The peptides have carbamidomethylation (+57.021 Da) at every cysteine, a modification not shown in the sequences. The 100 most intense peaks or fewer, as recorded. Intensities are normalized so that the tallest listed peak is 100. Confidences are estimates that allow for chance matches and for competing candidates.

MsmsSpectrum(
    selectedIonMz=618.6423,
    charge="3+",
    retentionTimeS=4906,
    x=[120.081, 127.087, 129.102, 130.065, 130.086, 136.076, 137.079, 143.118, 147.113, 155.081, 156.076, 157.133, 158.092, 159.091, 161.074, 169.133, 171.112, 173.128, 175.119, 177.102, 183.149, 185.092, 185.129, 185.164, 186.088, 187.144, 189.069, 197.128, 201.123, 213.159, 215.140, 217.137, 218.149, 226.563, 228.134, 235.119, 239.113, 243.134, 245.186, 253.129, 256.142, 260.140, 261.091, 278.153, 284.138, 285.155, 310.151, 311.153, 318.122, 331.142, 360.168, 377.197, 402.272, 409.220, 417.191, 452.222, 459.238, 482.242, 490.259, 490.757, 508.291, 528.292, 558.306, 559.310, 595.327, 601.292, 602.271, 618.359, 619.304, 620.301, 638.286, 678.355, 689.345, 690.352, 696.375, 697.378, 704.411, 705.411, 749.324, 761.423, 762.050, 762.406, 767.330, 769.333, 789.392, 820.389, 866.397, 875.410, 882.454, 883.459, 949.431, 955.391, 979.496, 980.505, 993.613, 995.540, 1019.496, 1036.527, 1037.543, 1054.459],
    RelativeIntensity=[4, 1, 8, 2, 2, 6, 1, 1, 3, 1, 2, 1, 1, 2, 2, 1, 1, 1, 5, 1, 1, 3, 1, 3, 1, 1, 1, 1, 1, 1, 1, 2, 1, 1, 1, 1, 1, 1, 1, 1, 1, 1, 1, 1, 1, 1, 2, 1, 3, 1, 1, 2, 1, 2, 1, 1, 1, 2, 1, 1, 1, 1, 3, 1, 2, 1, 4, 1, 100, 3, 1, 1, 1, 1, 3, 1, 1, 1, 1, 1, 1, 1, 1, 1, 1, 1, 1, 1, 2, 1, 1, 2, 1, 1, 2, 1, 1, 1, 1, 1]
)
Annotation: 120.081 immonium F; 129.102 y1-H2O; 130.086 y1-NH3; 147.113 y1; 159.091 immonium W; 278.153 y2; 331.142 internal CAV; 360.168 b3; 459.238 b4; 482.242 y4; 490.259 y8++; 490.757 y8++ 13C; 558.306 b5; 559.310 b5 13C; 595.327 y5; 689.345 b6; 690.352 b6 13C; 696.375 y6; 697.378 y6 13C; 875.410 b8; 882.454 y7; 883.459 y7 13C; 1019.496 y9-NH3; 1036.527 y9
Putative IDs:
#1 KCAVVMEGPWTIGFMK, 0.99
Molecular formula: C84H132N20O21S3
Theoretical neutral mass: 1852.9038 Da
Precursor error: +0.7 ppm
Source protein: Carbohydrate ABC transporter substrate-binding protein, CUT1 family (Ferpe_1601, H9UDR7)
Protein positions: 252-267
Protein's organism: Fervidobacterium pennivorans
Peptide ends: one end was not made by the enzyme

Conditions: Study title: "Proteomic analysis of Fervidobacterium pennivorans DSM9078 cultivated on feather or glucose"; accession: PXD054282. The origin of the sample is Fervidobacterium pennivorans DSM 9078. Recorded for this sample: strain: DSM 9078; genome: CP003260. Peptides were produced with trypsin as the protease. The peptides were measured on Orbitrap Exploris 480.